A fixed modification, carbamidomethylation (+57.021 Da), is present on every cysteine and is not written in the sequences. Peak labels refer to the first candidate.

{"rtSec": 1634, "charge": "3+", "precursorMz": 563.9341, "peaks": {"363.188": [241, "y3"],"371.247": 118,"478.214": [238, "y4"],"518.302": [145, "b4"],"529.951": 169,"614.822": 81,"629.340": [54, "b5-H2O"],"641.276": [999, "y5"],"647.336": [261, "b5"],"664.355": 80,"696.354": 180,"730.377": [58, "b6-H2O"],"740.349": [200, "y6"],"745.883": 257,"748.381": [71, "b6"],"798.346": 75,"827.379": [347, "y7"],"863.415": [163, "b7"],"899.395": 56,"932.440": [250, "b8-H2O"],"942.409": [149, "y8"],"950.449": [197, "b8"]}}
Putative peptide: KELFETDSVYDSEK (99%)
Modifications: none | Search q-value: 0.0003 | Order not shown by the fragments: K1-F4, S12-K14

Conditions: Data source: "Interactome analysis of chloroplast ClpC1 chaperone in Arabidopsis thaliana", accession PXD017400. Sample: Arabidopsis thaliana. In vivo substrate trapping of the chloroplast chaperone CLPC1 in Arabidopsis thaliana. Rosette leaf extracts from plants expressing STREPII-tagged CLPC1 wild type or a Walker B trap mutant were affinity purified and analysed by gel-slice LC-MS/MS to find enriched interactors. Cleaved with trypsin. MS/MS acquired on Q Exactive.